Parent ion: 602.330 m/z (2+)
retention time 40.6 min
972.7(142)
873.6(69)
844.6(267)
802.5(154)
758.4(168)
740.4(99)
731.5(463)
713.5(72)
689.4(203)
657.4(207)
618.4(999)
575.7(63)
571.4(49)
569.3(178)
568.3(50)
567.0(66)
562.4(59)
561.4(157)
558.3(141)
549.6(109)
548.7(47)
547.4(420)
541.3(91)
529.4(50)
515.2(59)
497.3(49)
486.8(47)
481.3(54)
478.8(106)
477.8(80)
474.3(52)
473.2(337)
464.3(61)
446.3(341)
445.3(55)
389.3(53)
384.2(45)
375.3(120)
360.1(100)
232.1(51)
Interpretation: GC[Propionamide]QLIATGTLR
Chance of being right: 75%
Could also be: none found
Observed mass: 1202.645 Da
Marked peaks: y6 at 618.4; y7 at 731.5; y5 at 547.4; y4 at 446.3; b4 at 473.2; y8 at 844.6; b6 at 657.4; b5-NH3 at 569.3; b7 at 758.4; y9 at 972.7; b3 at 360.1; b7-H2O at 740.4; y9-H2O(2+) at 477.8; y7-H2O at 713.5; a4 at 445.3; y3 at 389.3; b4 isotope at 474.3; b2 at 232.1; y5-H2O at 529.4; b5-H2O at 568.3; y9(2+) at 486.8

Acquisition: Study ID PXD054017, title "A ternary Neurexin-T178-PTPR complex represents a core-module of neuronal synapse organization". Species in the dataset: Mus musculus and Rattus norvegicus. Sample conditions: material: brain membrane fraction; genotype: NRX3 knockout; treatment: affinity purification with anti-NRX3; method: Orbitrap Elite, CID top10. The digesting enzyme was trypsin. The fragments were produced by CID. Fragment masses are of low resolution, good to about 0.5 m/z.